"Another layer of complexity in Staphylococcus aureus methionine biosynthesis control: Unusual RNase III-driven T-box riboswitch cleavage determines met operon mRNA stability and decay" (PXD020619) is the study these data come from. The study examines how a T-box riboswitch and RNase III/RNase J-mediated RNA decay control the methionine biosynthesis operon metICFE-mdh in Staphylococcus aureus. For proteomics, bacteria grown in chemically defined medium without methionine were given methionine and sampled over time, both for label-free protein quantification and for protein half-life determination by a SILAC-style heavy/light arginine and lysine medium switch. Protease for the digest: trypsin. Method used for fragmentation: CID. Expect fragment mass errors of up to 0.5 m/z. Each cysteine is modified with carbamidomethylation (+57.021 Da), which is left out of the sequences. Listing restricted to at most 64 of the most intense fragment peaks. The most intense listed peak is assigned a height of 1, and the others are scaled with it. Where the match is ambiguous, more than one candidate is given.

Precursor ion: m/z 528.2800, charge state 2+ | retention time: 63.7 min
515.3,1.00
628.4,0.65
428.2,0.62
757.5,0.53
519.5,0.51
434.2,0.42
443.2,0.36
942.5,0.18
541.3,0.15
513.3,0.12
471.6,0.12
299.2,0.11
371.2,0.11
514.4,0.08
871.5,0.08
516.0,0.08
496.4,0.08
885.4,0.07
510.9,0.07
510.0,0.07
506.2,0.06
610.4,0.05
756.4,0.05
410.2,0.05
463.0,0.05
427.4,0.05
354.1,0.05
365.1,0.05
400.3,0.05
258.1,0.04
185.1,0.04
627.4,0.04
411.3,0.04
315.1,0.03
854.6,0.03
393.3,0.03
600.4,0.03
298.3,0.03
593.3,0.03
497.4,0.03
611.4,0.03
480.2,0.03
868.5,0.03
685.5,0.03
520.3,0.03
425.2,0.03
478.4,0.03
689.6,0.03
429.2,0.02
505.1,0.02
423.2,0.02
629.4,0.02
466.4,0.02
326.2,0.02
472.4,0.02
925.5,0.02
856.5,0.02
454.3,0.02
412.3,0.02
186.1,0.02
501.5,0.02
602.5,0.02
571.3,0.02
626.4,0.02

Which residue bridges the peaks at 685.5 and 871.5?
The step is 186.0; tryptophan (W) has residue mass 186.1 and matches it.

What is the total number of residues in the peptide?
Peptide length = 9 residues.

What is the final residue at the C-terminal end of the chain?
That is arginine (R).

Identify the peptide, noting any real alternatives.
LGQEISGWR[Label:13C(6)15N(4)]
Conf.: confident

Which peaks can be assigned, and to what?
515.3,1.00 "y4"
628.4,0.65 "y5"
428.2,0.62 "y3 or b4"
757.5,0.53 "y6"
519.5,0.51 "precursor-H2O^2+"
434.2,0.42 "y7-H2O^2+"
443.2,0.36 "y7^2+"
942.5,0.18 "y8"
541.3,0.15 "b5"
513.3,0.12 "a5"
471.6,0.12 "y8^2+"
299.2,0.11 "b3"
371.2,0.11 "y2"
514.4,0.08 "?"
871.5,0.08 "b8"
516.0,0.08 "?"
496.4,0.08 "?"
885.4,0.07 "y7"
510.9,0.07 "?"
510.0,0.07 "?"
506.2,0.06 "?"
610.4,0.05 "?"
756.4,0.05 "?"
410.2,0.05 "?"
463.0,0.05 "?"
427.4,0.05 "?"
354.1,0.05 "y2-NH3"
365.1,0.05 "?"
400.3,0.05 "a4"
258.1,0.04 "?"
185.1,0.04 "y1"
627.4,0.04 "?"
411.3,0.04 "?"
315.1,0.03 "?"
854.6,0.03 "?"
393.3,0.03 "?"
600.4,0.03 "?"
298.3,0.03 "?"
593.3,0.03 "?"
497.4,0.03 "?"
611.4,0.03 "?"
480.2,0.03 "?"
868.5,0.03 "y7-NH3"
685.5,0.03 "b7"
520.3,0.03 "?"
425.2,0.03 "?"
478.4,0.03 "?"
689.6,0.03 "?"
429.2,0.02 "?"
505.1,0.02 "?"
423.2,0.02 "?"
629.4,0.02 "y5 iso1"
466.4,0.02 "?"
326.2,0.02 "?"
472.4,0.02 "?"
925.5,0.02 "?"
856.5,0.02 "?"
454.3,0.02 "?"
412.3,0.02 "?"
186.1,0.02 "?"
501.5,0.02 "?"
602.5,0.02 "?"
571.3,0.02 "?"
626.4,0.02 "?"

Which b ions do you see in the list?
b3, b5, b7 and b8.